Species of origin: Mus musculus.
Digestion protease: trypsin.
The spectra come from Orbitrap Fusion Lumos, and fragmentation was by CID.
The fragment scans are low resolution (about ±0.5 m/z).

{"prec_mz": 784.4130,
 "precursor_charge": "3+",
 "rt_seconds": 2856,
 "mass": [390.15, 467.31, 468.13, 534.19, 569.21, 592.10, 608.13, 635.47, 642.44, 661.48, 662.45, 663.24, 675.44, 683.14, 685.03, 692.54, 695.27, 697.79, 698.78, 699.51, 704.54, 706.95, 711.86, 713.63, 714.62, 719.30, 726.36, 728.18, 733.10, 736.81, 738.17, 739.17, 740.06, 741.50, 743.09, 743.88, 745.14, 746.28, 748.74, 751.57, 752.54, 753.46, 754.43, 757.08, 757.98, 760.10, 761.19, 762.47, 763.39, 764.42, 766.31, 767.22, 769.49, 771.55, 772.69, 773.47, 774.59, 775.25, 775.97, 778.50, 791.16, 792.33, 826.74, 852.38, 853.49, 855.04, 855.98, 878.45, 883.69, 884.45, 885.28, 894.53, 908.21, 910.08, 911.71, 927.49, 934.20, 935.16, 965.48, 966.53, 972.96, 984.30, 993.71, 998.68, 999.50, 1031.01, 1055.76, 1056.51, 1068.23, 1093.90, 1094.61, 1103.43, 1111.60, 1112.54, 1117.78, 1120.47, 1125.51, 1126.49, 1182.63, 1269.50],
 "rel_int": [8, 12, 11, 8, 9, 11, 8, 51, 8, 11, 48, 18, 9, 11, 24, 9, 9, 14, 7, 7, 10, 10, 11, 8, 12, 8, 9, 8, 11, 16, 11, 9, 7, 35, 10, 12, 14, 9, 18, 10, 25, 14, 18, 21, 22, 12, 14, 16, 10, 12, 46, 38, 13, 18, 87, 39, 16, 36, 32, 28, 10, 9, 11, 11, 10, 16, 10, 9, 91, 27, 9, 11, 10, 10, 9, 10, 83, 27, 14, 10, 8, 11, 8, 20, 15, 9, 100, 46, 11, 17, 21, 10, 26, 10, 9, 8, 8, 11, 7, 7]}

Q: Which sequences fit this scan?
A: QLNETGGAVLVSAPIRPEEQDK (99%)

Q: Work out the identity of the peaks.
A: 1055.76 y20 2+ | 883.69 y17 2+ | 934.20 y18 2+ | 635.47 y11 2+ | 741.50 y13 2+ | 1111.60 y9 | 685.03 y12 2+ | 998.68 y19 2+ | 855.04 y16 2+ | 965.48 b10-H2O | 852.38 b9-H2O or b17 2+ | 826.74 y15 2+ | 966.53 b10-H2O M+1 | 1112.54 y9 M+1 | 791.16 y14 2+ | 390.15 y3 | 728.18 y6-NH3 | 1269.50 y11 | 1182.63 y10

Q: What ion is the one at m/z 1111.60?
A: The ion y9 accounts for m/z 1111.60: the last 9 residues (PIRPEEQDK), charge 1+.

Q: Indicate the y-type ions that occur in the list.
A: y3, y9, y10, y11, y12, y13, y14, y15, y16, y17, y18, y19 and y20.

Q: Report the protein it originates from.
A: Dystrophin (Dmd, P11531), residues 2269 to 2290.